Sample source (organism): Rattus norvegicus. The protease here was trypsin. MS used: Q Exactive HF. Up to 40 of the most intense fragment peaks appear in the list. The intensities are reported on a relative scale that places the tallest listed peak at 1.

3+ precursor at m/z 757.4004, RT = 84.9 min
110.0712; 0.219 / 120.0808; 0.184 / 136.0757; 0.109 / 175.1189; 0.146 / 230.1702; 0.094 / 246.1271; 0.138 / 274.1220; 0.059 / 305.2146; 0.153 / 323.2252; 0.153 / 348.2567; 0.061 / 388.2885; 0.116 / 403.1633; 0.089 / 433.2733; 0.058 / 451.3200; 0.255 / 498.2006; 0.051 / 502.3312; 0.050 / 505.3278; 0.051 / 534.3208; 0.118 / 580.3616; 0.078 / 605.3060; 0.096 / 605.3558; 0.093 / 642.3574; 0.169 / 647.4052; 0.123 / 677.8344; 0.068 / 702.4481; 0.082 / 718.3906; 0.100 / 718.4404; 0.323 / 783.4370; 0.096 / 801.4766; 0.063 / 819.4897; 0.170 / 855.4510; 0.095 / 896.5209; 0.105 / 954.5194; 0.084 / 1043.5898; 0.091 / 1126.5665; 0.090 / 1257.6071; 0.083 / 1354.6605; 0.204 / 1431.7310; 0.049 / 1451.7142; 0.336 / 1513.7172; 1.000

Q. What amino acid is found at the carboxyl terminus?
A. It is arginine (R).

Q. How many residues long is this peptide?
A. 18 residues long.

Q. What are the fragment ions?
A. 175.1189 y1; 605.3060 y5; 718.3906 y6; 855.4510 y7; 954.5194 y8; 1126.5665 y10; 1257.6071 y11; 1354.6605 y12; 677.8344 y12^2; 1451.7142 y13; 433.2733 b1; 534.3208 b2; 647.4052 b3; 718.4404 b4; 819.4897 b5; 801.4766 b5-18; 403.1633 internal-MGDV; 498.2006 internal-PPMGD; 110.0712 imm(H); 305.2146 intact tag

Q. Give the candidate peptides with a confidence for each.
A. [TMTpro]-QTLATPPMGDVHIAIMDR (near certain)

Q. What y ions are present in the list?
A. y1, y5, y6, y7, y8, y10, y11, y12 and y13.